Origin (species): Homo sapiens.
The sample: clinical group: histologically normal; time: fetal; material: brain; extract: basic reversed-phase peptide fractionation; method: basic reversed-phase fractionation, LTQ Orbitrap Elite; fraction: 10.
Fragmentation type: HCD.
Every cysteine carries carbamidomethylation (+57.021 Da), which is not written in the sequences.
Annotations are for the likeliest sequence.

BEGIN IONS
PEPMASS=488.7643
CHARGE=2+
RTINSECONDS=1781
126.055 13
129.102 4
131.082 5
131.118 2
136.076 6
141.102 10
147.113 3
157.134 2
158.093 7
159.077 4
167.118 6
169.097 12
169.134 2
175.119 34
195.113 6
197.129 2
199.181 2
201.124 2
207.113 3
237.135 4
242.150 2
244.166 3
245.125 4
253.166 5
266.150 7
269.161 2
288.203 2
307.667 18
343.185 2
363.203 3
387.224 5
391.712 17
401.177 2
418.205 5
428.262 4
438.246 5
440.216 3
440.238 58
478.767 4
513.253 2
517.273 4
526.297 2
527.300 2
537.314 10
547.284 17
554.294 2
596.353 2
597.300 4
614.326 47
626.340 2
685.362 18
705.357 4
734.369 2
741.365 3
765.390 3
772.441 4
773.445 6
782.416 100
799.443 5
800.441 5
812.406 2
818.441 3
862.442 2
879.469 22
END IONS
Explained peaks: y(7) = 782.416, y(8)^2 = 440.238, y(5) = 614.326, y(1) = 175.119, y(8) = 879.469, y(5)^2 = 307.667, y(6) = 685.362, y(7)^2 = 391.712, int. PA = 169.097, int. PA-CO = 141.102, y(1)-NH3 = 158.093, int. PPA = 266.150, b(2) = 195.113, a(2) = 167.118, y(3) = 418.205, y(5)-NH3 = 597.300, y(4) = 517.273, y(7)-NH3 = 765.390, int. PVQD = 440.216, b(4) = 363.203, int. PV-CO = 169.134, y(6)^2 = 343.185, y(8)-NH3 = 862.442, int. PV = 197.129, y(3)-NH3 = 401.177
Hits:
1) PPPAPVQDR | 99%
Theoretical neutral mass: 975.5138 Da
Precursor mass error: +0.3 ppm
Explained intensity: 72%
Bond coverage: 7 of 8
Organism: Homo sapiens
Precursor neutral mass: 975.514 Da